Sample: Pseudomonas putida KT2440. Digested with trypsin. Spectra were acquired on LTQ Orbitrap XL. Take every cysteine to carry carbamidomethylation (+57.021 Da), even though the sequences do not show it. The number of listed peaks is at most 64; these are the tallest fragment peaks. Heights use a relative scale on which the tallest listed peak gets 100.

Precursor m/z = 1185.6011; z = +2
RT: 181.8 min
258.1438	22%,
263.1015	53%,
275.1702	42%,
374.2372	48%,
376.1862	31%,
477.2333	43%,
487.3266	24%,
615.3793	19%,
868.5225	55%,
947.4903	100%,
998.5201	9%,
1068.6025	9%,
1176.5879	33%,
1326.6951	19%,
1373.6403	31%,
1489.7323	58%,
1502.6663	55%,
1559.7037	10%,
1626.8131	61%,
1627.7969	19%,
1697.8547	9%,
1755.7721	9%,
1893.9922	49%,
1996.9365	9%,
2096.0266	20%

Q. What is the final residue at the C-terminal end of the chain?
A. Lysine (K).

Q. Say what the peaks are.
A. y2 +QK = 275.17, y3 +V = 374.24, y4 +L = 487.33, y5 +Q = 615.38, y8 +GPV = 868.52, y10 +AE = 1068.60, y12 +EE = 1326.70, y13 +Y = 1489.73, y14 +H = 1626.81, y15 +A = 1697.85, y17 +PV = 1893.99, y17++ = 947.49, b2 +DF = 263.10, b3 +L = 376.19, b4 +T = 477.23, b12 = 1373.64, b13 +E = 1502.67, b14 +G = 1559.70, b18 = 1996.94, b19 +V = 2096.03, y2-NH3 = 258.14, precursor-H2O++ = 1176.59

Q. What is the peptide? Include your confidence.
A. DFLTPVAHYEEAEGPVQLVQK
Confidence: almost certain

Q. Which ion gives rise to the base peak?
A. For m/z 947.4903, the assignment is y17++: the last 17 residues (PVAHYEEAEGPVQLVQK), charge 2+.

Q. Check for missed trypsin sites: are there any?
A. Zero.